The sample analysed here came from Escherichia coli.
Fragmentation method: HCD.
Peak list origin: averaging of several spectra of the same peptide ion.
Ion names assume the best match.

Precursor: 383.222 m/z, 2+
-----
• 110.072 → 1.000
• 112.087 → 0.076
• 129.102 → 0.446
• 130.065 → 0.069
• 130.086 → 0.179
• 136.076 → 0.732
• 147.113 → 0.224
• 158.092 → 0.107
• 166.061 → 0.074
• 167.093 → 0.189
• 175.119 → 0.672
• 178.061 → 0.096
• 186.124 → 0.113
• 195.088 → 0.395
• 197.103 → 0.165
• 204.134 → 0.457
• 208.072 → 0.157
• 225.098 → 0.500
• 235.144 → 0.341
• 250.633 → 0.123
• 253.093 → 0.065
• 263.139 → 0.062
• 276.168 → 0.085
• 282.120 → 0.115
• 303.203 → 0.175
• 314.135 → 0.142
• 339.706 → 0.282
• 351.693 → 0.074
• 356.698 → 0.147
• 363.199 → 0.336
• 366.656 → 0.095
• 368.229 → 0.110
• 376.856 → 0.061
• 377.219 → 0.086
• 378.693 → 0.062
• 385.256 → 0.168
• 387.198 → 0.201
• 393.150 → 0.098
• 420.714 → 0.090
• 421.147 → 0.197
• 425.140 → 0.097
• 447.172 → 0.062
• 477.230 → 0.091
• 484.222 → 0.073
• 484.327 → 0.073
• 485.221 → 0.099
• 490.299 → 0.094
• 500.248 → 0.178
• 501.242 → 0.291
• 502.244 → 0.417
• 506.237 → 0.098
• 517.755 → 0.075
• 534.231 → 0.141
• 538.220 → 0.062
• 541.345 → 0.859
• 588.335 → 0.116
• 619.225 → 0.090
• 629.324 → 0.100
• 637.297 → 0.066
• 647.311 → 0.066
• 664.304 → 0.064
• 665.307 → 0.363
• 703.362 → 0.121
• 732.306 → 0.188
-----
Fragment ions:
- immonium H, 110.072
- immonium R-NH3, 112.087
- y1-NH3, 158.092
- y1, 175.119
- a2, 197.103
- b2, 225.098
- b3, 282.120
- y6++, 339.706
- y3-NH3, 368.229
- y3, 385.256
- y4, 484.327
- y5, 541.345
Call: SHGVPLR - 99%
Molecular formula: C33H56N12O9; Calculated monoisotopic mass: 764.4293 Da; Cleavages seen: 5 of 6